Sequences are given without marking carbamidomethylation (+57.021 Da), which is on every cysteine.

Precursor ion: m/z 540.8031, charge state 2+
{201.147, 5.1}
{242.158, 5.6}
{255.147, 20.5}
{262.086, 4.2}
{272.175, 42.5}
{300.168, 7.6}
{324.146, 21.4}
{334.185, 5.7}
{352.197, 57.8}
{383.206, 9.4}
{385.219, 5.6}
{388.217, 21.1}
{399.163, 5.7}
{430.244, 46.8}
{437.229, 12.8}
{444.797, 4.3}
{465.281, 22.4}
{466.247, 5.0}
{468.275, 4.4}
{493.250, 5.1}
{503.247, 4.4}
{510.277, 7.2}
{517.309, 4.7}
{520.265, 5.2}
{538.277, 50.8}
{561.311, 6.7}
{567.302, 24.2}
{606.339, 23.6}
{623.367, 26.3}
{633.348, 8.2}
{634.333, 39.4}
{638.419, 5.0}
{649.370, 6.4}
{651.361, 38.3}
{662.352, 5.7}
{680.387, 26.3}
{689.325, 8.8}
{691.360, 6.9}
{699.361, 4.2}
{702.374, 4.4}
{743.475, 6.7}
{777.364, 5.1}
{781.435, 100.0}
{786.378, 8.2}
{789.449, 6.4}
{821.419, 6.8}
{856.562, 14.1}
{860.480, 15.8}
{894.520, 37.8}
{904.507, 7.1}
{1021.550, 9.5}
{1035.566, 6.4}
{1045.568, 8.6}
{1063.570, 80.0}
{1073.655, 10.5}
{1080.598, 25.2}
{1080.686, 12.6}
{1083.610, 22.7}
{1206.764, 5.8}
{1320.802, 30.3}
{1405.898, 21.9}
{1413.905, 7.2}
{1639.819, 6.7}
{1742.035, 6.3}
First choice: WLTLHWPK
Probability: 99%
Molecular formula: C55H77N13O10; Calculated mass: 1079.5916 Da; Matched intensity: 50%; Backbone bonds with an ion: 5 of 7; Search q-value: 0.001; Protein: Gem-associated protein 5 (Gemin5, Q8BX17); Location: 286-293; Cleavage: one end was not made by the enzyme
Labelled peaks:
mz,ion
272.175,a2
300.168,b2
334.185,TLH-18 internal
352.197,TLH internal
383.206,b3-18
430.244,y3
437.229,LHW internal
465.281,LTLH internal
538.277,TLHW internal
567.302,y4
623.367,a5
633.348,b5-18
651.361,b5
680.387,y5
781.435,y6
894.520,y7
1080.598,parent

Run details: The sample was sourced from Mus musculus. Sample conditions: treatment: proximity-dependent biotinylation of Lima1 interactors; extract: anti-biotin antibody enrichment of biotinylated peptides. Proteins were subjected to digestion with trypsin. These spectra were measured on timsTOF Pro. Fragment peaks have been charge-reduced to 1+ wherever their charge could be determined.